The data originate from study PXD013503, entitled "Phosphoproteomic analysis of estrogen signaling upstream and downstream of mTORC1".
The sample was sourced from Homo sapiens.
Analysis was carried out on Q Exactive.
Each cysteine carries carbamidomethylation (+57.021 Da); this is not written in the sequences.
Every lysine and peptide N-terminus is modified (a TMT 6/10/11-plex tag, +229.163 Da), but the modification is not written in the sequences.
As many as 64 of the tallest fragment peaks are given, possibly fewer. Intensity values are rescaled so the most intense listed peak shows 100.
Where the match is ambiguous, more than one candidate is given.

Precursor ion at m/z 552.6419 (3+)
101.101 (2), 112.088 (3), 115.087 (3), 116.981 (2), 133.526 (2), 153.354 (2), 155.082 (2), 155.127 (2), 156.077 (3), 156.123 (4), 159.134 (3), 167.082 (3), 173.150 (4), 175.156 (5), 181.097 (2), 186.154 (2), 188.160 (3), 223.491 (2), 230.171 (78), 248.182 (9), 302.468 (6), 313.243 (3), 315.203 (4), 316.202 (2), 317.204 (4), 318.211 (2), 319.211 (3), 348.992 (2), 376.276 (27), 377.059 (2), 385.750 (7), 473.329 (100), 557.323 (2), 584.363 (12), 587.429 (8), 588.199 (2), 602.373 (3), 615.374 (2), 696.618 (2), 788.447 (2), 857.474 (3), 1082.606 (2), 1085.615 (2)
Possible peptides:
1. KNS[+79.9663]WEPK | 99%
Precursor mass error: -0.8 ppm
Bonds covered: 5 of 6
Source protein: Protein DOP1B (DOP1B, Q9Y3R5)
Protein positions: 679-685
Species: Homo sapiens
Observed mass: 1654.904 Da
Peak assignments: [(376.276, "y1"), (473.329, "y2"), (602.373, "y3"), (788.447, "y4"), (587.429, "b1"), (584.363, "y3-H2O"), (857.474, "y5-H3PO4"), (385.750, "b3-H3PO4(2+)"), (1085.615, "b5-H3PO4"), (230.171, "whole tag")]